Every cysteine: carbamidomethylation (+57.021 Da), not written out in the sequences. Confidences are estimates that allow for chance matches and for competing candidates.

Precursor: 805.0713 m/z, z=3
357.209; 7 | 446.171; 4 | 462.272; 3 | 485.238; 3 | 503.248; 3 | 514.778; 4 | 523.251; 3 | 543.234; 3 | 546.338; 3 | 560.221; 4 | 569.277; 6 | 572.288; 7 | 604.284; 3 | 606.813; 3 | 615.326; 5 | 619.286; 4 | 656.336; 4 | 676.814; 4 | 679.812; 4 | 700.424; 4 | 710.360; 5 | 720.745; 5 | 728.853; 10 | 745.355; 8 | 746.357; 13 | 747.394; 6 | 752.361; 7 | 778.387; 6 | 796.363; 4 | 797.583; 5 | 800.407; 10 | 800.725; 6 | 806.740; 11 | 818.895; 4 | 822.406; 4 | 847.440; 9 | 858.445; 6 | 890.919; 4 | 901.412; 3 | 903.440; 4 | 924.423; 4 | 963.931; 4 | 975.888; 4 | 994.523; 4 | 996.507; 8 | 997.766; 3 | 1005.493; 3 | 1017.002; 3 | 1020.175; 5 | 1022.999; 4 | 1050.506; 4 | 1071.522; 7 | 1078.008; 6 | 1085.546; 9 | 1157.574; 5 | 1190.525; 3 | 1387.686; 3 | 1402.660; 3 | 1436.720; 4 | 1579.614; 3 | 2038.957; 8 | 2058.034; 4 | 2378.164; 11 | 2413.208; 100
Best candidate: DKLCDLLVANNYFTHFFAPK
Probability correct: 0.99
Modifications: only the fixed ones | Chemical formula: C113H165N27O30S | Precursor error: -0.6 ppm | From protein: Inter-alpha-trypsin inhibitor heavy chain H1 (Itih1, Q61702) | Location: 262-281 | Species: Mus musculus | Precursor neutral mass: 2412.192 Da | Residues whose order the peaks leave open: D1-L3, C4-L6, T14-F16, F17-A18, P19-K20
Assignments: 2413.208 (p+); 728.853 (y12++); 1085.546 (b18++); 847.440 (y7+); 745.355 (b6+); 2038.957 (y17-H2O+); 357.209 (b3+); 778.387 (y13++); 858.445 (b7+); 1157.574 (y9+); 710.360 (b12++); 994.523 (y8+); 514.778 (b9++); 462.272 (y4+); 1402.660 (b12-NH3+)

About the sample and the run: Organism(s): Mus musculus. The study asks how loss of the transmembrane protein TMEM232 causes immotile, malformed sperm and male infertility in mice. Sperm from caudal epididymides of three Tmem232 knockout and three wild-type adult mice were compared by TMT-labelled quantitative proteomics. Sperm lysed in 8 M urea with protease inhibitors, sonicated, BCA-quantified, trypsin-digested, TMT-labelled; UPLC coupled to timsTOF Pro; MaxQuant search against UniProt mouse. Recorded for this sample: material: sperm from caudal epididymis; time: 8 weeks old; multiplexed genotypes: Tmem232 knockout and wild type. Proteolysis was carried out with trypsin. Tandem mass spectra were obtained on timsTOF Pro. Fragments with a clear isotope pattern were recalculated as singly charged ions.